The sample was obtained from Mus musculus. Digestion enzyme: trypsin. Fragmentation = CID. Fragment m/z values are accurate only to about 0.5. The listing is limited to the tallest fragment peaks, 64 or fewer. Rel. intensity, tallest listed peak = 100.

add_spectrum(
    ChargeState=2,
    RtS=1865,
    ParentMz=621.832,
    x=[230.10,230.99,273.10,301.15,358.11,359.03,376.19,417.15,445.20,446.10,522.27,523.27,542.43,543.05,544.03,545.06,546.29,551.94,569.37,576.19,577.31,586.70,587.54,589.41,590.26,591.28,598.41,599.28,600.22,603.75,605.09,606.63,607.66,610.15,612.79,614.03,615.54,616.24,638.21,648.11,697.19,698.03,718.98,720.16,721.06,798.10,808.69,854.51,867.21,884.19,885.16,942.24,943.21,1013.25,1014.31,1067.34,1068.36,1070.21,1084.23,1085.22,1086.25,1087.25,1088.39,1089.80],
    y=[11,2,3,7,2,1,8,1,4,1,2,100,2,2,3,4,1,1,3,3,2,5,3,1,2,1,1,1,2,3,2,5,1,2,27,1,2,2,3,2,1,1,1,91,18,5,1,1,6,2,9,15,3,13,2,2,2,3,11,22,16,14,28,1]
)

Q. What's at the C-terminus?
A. Lysine, K.

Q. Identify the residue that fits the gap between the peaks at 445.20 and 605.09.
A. The spacing of 159.89 matches cysteine (C) with carbamidomethylation, whose residue mass is 160.03.

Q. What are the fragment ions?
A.
| m/z | ion |
|---|---|
| 376.19 | y_1 |
| 523.27 | y_2 |
| 638.21 | y_3 |
| 885.16 | y_5 |
| 942.24 | y_6 |
| 301.15 | b_1 |
| 445.20 | b_3 |
| 605.09 | b_4 |
| 720.16 | b_5 |
| 273.10 | a_1 |
| 612.79 | p-H2O++ |
| 446.10 | b_3 isotope |
| 721.06 | b_5 isotope |
| 943.21 | y_6 isotope |

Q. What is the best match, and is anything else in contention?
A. (+229.16)-AGSC(+57.02)DFK(+229.16) - near certain, 99%